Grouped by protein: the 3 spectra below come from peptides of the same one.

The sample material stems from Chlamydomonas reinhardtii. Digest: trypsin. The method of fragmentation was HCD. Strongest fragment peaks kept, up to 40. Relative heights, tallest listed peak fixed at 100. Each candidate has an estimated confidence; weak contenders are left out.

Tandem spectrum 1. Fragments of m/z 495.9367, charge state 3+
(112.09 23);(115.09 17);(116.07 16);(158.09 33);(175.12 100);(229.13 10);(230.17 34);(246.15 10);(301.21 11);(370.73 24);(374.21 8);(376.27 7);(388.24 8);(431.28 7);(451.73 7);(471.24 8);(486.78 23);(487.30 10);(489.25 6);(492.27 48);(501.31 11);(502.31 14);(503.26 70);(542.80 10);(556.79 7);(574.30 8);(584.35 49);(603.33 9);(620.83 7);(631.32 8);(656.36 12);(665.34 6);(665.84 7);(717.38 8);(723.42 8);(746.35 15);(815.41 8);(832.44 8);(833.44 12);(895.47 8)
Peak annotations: 175.12 -> y1, 246.15 -> y2, 374.21 -> y3, 487.30 -> y4, 584.35 -> y5, 370.73 -> y6²⁺, 492.27 -> y9²⁺, 301.21 -> b1, 388.24 -> b2, 503.26 -> b3, 574.30 -> b4, 631.32 -> b5, 746.35 -> b6, 451.73 -> b7²⁺, 556.79 -> b9²⁺, 620.83 -> b10²⁺, 158.09 -> y1-NH3, 229.13 -> y2-NH3, 723.42 -> y6-NH3, 895.47 -> y8-NH3, 112.09 -> R-NH3 immonium, 230.17 -> whole tag
Best candidate: [TMT6plex]-ASDAGDRPLQAR 0.99

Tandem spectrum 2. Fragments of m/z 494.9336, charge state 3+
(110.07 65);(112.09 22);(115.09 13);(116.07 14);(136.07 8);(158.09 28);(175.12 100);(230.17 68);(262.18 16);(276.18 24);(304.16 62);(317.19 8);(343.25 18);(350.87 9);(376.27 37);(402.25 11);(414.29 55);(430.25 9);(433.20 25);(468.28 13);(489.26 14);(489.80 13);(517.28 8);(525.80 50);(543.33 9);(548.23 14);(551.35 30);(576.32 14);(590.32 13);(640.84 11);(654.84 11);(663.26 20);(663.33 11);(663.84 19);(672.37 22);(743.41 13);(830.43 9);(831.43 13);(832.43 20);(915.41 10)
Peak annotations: 175.12 -> y1, 304.16 -> y2, 433.20 -> y3, 548.23 -> y4, 663.26 -> y5, 343.25 -> b1, 414.29 -> b2, 551.35 -> b3, 276.18 -> b3²⁺, 468.28 -> b6²⁺, 525.80 -> b7²⁺, 590.32 -> b8²⁺, 654.84 -> b9²⁺, 158.09 -> y1-NH3, 915.41 -> y7-NH3, 402.25 -> b5-NH3²⁺, 517.28 -> b7-NH3²⁺, 489.26 -> precursor-NH3³⁺, 110.07 -> H immonium, 112.09 -> R-NH3 immonium, 230.17 -> whole tag
Best candidate: [TMT6plex]-LAHLRDDEER 0.99

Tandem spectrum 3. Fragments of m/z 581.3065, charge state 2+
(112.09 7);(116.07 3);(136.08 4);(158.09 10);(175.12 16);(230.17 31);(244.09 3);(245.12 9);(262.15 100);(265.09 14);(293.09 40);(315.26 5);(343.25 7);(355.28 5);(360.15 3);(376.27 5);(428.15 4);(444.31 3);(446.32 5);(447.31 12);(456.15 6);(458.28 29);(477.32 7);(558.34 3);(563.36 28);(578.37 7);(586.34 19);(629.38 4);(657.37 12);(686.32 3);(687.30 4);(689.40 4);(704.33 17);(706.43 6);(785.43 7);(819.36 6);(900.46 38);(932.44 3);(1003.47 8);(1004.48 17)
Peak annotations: 175.12 -> y1, 262.15 -> y2, 704.33 -> y6, 819.36 -> y7, 343.25 -> b1, 458.28 -> b2, 586.34 -> b3, 657.37 -> b4, 785.43 -> b5, 900.46 -> b6, 158.09 -> y1-NH3, 245.12 -> y2-NH3, 360.15 -> y3-NH3, 686.32 -> y6-H2O, 687.30 -> y6-NH3, 315.26 -> a1, 558.34 -> a3, 629.38 -> a4, 244.09 -> internal DQ, 112.09 -> R-NH3 immonium, 230.17 -> whole tag
Best candidate: [TMT6plex]-LDQAQDSR 0.99

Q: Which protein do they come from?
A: AAA+ ATPase domain-containing protein (CHLRE_06g297850v5, A0A2K3DQQ4).